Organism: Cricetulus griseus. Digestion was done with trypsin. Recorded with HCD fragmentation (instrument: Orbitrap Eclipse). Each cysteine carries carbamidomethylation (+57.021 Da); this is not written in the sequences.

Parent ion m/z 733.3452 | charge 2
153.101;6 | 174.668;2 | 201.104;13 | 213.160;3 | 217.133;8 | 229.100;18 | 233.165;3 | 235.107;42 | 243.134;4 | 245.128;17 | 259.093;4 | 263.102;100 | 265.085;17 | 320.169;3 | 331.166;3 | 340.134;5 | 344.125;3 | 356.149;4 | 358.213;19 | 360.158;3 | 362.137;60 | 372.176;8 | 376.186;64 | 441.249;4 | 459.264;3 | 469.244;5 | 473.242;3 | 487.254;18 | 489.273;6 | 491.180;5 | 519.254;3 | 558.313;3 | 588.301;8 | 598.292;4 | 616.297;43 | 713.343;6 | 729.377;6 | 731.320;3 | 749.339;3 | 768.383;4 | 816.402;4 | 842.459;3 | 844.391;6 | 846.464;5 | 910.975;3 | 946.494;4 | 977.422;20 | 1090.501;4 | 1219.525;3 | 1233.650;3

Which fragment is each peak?
265.09 is y2, 362.14 is y3, 491.18 is y4, 977.42 is y8, 1090.50 is y9, 263.10 is b2, 376.19 is b3, 489.27 is b4, 846.46 is b7, 344.13 is y3-H2O, 235.11 is a2, 201.10 is internal PM-CO, 217.13 is internal PF-CO, 229.10 is internal PM, 243.13 is internal LE, 245.13 is internal PF, 259.09 is internal EE, 358.21 is internal LPF, 372.18 is internal LEE, 487.25 is internal PFLE, 616.30 is internal PFLEE

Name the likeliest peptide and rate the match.
DFLLPFLEEPMD, probability 99%